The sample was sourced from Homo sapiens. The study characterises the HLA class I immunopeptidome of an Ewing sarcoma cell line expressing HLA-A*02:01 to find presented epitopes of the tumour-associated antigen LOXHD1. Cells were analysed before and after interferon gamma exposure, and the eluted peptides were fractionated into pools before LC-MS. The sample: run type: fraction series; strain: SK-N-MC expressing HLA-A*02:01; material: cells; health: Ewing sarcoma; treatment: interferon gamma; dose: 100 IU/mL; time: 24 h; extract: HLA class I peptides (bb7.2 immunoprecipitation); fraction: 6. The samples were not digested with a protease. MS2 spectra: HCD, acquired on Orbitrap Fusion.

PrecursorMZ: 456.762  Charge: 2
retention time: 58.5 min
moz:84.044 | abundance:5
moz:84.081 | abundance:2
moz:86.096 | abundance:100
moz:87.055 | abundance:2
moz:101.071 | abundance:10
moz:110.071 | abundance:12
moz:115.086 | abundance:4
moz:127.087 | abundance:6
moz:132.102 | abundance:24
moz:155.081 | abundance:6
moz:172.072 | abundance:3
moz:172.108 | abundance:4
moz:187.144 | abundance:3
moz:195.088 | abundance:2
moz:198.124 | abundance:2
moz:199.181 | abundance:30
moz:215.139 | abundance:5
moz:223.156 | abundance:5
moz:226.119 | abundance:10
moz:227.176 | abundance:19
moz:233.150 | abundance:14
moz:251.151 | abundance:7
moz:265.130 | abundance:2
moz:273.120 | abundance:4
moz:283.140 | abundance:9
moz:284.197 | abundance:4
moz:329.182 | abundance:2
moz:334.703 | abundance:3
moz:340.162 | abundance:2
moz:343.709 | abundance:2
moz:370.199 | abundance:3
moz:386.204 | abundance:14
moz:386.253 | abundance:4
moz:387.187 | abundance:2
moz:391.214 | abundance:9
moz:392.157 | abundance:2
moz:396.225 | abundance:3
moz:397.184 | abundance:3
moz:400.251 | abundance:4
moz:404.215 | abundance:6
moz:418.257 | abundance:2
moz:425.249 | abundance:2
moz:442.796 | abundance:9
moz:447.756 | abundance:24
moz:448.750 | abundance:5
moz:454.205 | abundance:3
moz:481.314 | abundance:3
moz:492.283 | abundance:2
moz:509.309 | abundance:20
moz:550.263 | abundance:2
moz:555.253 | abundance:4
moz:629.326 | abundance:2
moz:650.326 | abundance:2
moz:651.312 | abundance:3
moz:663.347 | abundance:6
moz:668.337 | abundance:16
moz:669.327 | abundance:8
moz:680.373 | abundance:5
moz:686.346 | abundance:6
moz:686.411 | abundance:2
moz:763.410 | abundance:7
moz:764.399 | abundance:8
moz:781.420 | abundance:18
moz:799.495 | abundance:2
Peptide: ILGPQGNTI
Confidence: 0.99
Chemical formula: C40H69N11O13
Bond coverage: 5 of 8
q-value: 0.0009
Protein: KH domain-containing, RNA-binding, signal transduction-associated protein 1 (KHDRBS1, Q07666)
Annotated peaks:
84.044,imm. Q-NH3
86.096,imm. L/I
87.055,imm. N
101.071,imm. Q
127.087,GP-CO internal
132.102,y1
155.081,GP internal
172.072,GN internal
198.124,PQ-CO internal
199.181,a2
215.139,y2-H2O
226.119,PQ internal
227.176,b2
233.150,y2
273.120,GNT internal
283.140,GPQ internal
284.197,b3
329.182,y3-H2O
340.162,GPQG internal
386.204,y4-H2O
387.187,y4-NH3
396.225,LGPQ internal
397.184,PQGN internal
404.215,y4
447.756,precursor-H2O++
481.314,a5
492.283,b5-NH3
509.309,b5
629.326,y6
663.347,b7-NH3
668.337,y7-H2O
669.327,y7-NH3
680.373,b7
686.346,y7
763.410,b8-H2O
764.399,b8-NH3
781.420,b8